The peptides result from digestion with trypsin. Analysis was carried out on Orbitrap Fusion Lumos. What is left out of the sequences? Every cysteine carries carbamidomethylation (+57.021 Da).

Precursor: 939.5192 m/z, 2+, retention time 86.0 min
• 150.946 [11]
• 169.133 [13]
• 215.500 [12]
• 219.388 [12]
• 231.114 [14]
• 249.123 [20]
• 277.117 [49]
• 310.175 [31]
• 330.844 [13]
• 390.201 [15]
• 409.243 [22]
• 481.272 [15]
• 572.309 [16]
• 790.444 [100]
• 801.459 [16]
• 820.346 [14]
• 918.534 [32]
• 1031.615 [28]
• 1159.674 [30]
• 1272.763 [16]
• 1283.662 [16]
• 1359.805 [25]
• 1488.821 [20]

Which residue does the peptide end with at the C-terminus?
The residue is lysine (K).

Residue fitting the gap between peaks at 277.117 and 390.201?
That is a gap of 113.084, so it matches leucine or isoleucine (L/I) (residue mass 113.084).

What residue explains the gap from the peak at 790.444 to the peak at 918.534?
The step is 128.090; lysine (K) has residue mass 128.095 and matches it.

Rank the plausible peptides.
#1 EFIESLQLKPGQVVYK (99%)

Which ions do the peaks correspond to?
790.444 is y7, 277.117 is b2, 918.534 is y8, 310.175 is y2, 1159.674 is y10, 1031.615 is y9, 1359.805 is y12, 409.243 is y3, 249.123 is a2, 1488.821 is y13, 1272.763 is y11, 801.459 is y14++, 390.201 is b3, 481.272 is internal PGQVV

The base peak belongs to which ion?
The peak at m/z 790.444 is y7: the last 7 residues (PGQVVYK), charge 1+.